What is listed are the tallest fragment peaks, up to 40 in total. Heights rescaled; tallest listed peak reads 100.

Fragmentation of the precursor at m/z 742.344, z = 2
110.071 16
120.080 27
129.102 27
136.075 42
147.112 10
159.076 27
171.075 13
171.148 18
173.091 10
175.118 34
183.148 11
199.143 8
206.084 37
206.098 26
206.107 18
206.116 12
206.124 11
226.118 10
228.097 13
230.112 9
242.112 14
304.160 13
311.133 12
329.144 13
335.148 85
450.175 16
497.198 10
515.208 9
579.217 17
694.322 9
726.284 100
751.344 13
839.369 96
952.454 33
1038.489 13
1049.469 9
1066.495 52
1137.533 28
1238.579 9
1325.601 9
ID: ASSTANLIFEDC[+57.0215]R (confidence 99%)
Formula: C61H98N18O23S; Calculated mass: 1482.6773 Da; Bond coverage: 11 of 12; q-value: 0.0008; Protein match: Short-chain specific acyl-CoA dehydrogenase, mitochondrial (Acads, Q07417); Location: 235-247; Precursor neutral mass: 1482.673 Da; Order not fixed by the main ion series: A1-S2
Peaks accounted for:
726.28: y5
839.37: y6
335.15: y2
1066.50: y8
175.12: y1
952.45: y7
1137.53: y9
159.08: b2
120.08: Imm-F
579.22: y4
450.18: y3
329.14: b4-H2O
228.10: b3-H2O
173.09: int. TA
1325.60: y11
515.21: b6-NH3
1238.58: y10
1049.47: y8-NH3

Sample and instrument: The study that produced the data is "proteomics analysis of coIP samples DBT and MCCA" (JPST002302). The sample was prepared from Mus musculus. Experimental condition: genotype: wild type; treatment: anti-MCCA antibody pull-down. The digesting enzyme was trypsin. Mass spectrometer Q Exactive, fragmentation HCD.